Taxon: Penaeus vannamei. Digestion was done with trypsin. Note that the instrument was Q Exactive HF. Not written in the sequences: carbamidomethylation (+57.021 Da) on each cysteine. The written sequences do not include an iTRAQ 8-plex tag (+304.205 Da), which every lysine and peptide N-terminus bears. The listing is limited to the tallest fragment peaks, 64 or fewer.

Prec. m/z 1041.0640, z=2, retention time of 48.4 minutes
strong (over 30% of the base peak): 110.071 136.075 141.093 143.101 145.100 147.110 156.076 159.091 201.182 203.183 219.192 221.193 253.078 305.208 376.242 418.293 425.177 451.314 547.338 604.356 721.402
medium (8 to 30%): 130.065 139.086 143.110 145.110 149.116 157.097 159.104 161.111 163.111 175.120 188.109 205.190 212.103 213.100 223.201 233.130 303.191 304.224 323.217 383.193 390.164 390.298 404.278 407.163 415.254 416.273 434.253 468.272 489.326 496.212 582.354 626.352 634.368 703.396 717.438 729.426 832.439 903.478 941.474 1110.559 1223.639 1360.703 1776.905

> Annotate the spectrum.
{"y1+": 451.314, "y2+": 582.354, "y3+": 729.426, "y8+": 1360.703, "b1+": 418.293, "b2+": 547.338, "b3+": 634.368, "b4+": 721.402, "b7+": 1110.559, "b8+": 1223.639, "b4-H2O+": 703.396, "a1+": 390.298, "int. PYE": 390.164, "imm. Y": 136.075}

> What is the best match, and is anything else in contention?
1. IESSPYEIEFMK - confident

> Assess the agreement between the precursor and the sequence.
m/z calculated: 1041.0579. Resulting error: +5.9 ppm.

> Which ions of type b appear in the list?
b1, b2, b3, b4, b7 and b8.